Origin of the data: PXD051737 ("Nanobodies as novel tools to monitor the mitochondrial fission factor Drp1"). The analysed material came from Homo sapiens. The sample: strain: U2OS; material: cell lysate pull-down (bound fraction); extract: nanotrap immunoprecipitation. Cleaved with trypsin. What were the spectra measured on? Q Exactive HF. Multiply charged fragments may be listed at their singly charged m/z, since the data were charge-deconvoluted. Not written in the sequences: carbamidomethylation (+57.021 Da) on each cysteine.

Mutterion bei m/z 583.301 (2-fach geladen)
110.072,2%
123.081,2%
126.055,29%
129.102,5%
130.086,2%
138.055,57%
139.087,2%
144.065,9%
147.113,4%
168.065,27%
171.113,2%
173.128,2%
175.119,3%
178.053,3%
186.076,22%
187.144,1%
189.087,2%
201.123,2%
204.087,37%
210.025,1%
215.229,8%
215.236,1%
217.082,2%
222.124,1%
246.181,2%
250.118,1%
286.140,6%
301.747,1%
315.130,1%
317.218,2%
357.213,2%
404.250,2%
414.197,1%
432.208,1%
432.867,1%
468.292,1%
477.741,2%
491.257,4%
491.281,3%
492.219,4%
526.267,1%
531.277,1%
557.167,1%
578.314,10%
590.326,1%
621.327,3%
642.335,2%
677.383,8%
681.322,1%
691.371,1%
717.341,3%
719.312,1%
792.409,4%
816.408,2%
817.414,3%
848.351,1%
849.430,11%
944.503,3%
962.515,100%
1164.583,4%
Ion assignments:
ion	m/z
y1+	147.113
y2+	246.181
y3+	317.218
y4+	404.250
y5+	491.281
y6+	578.314
y7+	677.383
y8+	792.409
y9+	849.430
b2+	171.113
b3+	286.140
b8+	717.341
b9+	816.408
y1-H2O+	129.102
y1-NH3+	130.086
ox HexNAc fragment	138.055
ox HexNAc fragment	144.065
ox HexNAc-2H2O	168.065
ox HexNAc-H2O	186.076
ox HexNAc	204.087
Y0+	962.515
Candidate: IGDVSSSAVK with O-linked sugar of composition HexNAc1 (+203.079 Da) (unlocalised)
Estimated confidence: highly likely, 90%
Measured neutral mass: 1164.587 Da